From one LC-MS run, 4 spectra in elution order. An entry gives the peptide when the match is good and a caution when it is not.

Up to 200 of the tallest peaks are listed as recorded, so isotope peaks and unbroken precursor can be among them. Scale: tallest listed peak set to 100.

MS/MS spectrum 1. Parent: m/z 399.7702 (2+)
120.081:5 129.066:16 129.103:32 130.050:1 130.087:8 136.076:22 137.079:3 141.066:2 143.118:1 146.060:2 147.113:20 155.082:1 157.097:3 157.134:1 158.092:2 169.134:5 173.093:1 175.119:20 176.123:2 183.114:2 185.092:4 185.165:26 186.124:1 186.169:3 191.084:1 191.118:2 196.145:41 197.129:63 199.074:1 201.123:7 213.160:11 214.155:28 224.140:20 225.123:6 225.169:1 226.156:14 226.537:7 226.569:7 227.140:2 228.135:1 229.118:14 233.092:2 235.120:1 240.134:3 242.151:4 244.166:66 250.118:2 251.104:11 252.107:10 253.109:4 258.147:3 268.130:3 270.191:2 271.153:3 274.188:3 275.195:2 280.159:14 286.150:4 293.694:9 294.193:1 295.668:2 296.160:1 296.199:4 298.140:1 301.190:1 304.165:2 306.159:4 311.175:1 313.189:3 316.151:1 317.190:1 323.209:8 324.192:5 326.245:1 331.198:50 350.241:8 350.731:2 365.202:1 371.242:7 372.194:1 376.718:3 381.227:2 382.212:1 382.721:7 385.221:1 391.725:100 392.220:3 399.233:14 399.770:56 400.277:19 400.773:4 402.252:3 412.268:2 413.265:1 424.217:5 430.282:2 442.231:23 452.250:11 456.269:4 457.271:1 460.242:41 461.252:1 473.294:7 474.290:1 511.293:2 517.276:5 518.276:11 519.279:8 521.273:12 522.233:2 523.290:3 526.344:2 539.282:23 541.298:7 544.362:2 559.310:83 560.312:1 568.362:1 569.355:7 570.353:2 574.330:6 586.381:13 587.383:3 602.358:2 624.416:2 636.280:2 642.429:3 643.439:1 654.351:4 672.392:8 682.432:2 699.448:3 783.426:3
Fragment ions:
175.119 y1 +R
402.252 y3 +AR
473.294 y4 +A
586.381 y5 +L
293.694 y5++
350.241 y6++ +I
213.160 b2 +VI
326.245 b3 +L
624.416 b6 +AAR
158.092 y1-NH3
456.269 y4-NH3
569.355 y5-NH3
682.432 y6-NH3
185.165 a2
399.770 prec++
176.123 y1 M+1
186.169 a2 M+1
294.193 y5++ M+1
457.271 y4-NH3 M+1
587.383 y5 M+1
Putative peptide: VILAARR
P(correct): 75%
Further peaks fit a co-eluting peptide: QIVESPK [z=2] - y1 147.113, b2 242.151, y2 244.166, y3 331.198, y4 460.242, y5 559.310, b6 654.351, y6 672.392

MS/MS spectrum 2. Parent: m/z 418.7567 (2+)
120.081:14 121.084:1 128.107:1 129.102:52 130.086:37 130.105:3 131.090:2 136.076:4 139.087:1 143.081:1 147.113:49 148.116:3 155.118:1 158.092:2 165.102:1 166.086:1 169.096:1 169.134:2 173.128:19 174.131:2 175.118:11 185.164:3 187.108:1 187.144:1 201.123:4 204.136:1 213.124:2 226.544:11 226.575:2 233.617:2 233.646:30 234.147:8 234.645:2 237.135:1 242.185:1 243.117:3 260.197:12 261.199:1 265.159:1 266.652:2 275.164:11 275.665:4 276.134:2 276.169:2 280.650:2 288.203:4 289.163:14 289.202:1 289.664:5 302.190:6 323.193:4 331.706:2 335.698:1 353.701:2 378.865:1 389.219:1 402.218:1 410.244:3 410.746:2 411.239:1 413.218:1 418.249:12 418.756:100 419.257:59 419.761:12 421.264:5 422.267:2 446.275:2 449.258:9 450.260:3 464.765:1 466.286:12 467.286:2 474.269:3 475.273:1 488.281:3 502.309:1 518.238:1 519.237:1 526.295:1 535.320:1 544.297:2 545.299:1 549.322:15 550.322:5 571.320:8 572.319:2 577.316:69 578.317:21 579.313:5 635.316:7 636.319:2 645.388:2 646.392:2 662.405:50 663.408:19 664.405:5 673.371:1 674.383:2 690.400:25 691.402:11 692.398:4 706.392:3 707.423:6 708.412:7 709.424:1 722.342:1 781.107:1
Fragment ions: -
Putative peptide: unassigned

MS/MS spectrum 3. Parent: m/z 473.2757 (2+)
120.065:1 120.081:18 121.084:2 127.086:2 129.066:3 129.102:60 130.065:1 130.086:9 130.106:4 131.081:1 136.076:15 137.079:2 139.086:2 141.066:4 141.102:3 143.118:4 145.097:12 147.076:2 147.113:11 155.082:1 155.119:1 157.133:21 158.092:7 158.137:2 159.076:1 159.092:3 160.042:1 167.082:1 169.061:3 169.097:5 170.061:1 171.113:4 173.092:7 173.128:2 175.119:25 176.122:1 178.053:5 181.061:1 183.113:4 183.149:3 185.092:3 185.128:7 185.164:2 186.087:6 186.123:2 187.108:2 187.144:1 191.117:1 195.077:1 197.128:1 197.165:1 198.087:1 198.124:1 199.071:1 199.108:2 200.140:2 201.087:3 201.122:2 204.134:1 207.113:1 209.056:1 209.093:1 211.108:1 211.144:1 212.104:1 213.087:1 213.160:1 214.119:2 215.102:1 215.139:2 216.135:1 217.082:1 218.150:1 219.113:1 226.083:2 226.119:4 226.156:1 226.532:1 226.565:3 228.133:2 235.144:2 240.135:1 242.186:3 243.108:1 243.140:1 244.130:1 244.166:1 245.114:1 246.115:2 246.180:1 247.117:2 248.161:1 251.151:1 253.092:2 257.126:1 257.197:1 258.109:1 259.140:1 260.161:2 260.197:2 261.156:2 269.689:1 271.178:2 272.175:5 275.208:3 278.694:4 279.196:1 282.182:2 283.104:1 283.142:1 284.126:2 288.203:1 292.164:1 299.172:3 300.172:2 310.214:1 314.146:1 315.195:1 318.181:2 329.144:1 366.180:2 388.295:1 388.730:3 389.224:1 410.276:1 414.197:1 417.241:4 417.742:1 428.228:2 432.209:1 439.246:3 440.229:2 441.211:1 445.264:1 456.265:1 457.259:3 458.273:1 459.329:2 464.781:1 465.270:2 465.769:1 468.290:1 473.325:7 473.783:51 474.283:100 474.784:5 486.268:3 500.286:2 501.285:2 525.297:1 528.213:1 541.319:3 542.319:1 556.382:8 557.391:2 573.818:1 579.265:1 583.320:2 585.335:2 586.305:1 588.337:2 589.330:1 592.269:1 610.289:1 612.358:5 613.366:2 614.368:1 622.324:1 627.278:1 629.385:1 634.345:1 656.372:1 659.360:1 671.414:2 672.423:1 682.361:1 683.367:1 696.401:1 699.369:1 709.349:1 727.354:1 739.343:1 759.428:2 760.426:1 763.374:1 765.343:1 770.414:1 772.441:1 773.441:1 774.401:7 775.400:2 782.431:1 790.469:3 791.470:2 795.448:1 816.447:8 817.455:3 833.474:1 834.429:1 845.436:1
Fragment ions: -
Putative peptide: unassigned
Some peaks fit a peptide that may have been co-isolated: LGFAINRR [z=2] - b2 171.113, y1 175.119, b3 318.181, y3 445.264, y5 629.385, b7 772.441, y7 833.474

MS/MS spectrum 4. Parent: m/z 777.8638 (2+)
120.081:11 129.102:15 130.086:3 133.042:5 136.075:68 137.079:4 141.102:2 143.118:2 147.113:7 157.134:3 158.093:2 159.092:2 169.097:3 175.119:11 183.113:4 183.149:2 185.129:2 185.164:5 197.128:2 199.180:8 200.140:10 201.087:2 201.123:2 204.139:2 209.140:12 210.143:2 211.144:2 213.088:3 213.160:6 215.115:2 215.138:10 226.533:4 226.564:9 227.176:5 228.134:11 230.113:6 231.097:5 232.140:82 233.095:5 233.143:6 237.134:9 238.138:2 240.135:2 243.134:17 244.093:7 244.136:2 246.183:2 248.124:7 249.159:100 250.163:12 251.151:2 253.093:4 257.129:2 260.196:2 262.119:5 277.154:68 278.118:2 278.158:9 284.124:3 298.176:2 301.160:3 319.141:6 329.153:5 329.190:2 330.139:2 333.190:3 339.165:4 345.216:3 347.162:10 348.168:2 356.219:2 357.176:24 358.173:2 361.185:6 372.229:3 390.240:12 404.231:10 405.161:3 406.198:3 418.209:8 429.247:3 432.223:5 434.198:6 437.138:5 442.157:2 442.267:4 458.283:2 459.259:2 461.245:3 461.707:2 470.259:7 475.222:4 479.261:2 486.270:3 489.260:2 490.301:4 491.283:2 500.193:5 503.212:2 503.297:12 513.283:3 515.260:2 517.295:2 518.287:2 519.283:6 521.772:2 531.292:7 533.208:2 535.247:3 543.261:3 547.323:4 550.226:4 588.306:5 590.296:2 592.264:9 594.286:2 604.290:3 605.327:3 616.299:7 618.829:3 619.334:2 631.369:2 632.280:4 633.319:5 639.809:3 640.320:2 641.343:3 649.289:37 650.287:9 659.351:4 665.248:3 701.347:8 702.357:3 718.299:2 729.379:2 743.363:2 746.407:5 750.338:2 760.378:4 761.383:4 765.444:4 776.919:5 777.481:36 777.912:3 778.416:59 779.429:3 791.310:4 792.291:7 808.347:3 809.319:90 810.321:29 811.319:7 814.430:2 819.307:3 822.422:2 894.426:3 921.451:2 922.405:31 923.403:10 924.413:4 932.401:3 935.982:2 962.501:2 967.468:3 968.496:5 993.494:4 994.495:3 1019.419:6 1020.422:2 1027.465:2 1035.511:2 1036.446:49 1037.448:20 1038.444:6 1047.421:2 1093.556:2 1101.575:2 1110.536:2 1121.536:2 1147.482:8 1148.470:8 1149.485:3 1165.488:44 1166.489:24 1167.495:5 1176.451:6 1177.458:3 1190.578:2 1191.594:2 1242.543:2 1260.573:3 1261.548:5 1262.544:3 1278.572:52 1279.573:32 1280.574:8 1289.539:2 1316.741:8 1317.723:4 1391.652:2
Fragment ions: -
Putative peptide: unassigned

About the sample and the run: Sampled organism(s): Fervidobacterium pennivorans DSM 9078. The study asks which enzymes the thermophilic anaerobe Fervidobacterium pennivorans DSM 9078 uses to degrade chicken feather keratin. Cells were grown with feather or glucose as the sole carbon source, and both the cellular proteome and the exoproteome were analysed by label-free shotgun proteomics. Proteins were extracted by bead-beating, briefly run into SDS-PAGE as a single band, alkylated and digested with trypsin. Peptides were analysed on an Orbitrap Exploris 480 in data-dependent mode and quantified by spectral counting. enzyme=trypsin. Recorded on Orbitrap Exploris 480.